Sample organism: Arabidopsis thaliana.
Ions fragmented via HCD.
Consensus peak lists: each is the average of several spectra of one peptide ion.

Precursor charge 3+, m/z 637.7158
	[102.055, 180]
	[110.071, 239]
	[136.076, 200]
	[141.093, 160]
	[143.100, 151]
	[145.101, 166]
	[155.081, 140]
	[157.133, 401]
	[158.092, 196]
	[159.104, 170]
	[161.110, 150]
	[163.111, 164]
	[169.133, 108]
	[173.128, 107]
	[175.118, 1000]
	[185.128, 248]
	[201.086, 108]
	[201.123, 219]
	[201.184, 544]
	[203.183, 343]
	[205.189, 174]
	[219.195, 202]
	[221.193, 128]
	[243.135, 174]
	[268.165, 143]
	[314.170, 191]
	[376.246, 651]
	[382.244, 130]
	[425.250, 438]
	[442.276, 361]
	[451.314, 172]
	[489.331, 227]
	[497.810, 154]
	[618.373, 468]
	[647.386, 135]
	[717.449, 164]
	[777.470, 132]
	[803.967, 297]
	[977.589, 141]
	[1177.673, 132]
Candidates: {"(+304.21)-AIEVAETVRPVPGLR": "confident"}
Modified residues: an iTRAQ 8-plex tag on the N-terminus; Protein: Large ribosomal subunit protein bL19cy (At5g47190, Q8RXX5); Residues: 126-140; Protein's organism: Arabidopsis thaliana
Labelled peaks: 102.055 = Imm-E | 155.081 = internal PG | 158.092 = y(1)-NH3 | 173.128 = internal TV-CO | 175.118 = y(1) | 201.086 = internal AE | 201.123 = internal TV | 243.135 = internal IE | 268.165 = internal PGL | 376.246 = b(1) | 425.250 = y(4)-NH3 | 442.276 = y(4) | 489.331 = b(2) | 497.810 = y(9)^2 | 618.373 = b(3) | 647.386 = y(12)^2 | 717.449 = b(4) | 777.470 = y(7)-NH3 | 803.967 = b(13)-NH3^2 | 977.589 = y(9)-NH3 | 1177.673 = y(11)-NH3